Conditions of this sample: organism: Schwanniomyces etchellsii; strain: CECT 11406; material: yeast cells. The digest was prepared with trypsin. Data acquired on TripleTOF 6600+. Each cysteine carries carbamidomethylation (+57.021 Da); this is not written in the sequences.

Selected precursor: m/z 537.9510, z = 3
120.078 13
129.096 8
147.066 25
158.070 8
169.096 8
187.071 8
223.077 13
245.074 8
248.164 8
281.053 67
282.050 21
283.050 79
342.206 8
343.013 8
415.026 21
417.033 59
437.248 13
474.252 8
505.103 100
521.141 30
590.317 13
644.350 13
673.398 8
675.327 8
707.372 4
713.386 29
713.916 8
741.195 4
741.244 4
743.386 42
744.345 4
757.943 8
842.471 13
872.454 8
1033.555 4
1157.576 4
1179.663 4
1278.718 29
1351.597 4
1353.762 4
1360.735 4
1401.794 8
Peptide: ADFVSLHVPATPETK (confidence 99%)
Elemental formula: C73H114N18O23 | Calculated monoisotopic mass: 1610.8304 Da | Precursor error: +0.5 ppm | Explained intensity: 24% | Backbone bonds with an ion: 7 of 14 | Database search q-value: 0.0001 | Measured neutral mass: 1610.831 Da
Annotated peaks: F immonium (120.078), b_2+ (187.071), y_2+ (248.164), internal VSLH (437.248), y_4+ (474.252), y_11++ (590.317), y_13++ (713.386), y_7+ (743.386), y_8+ (842.471), y_12+ (1278.718)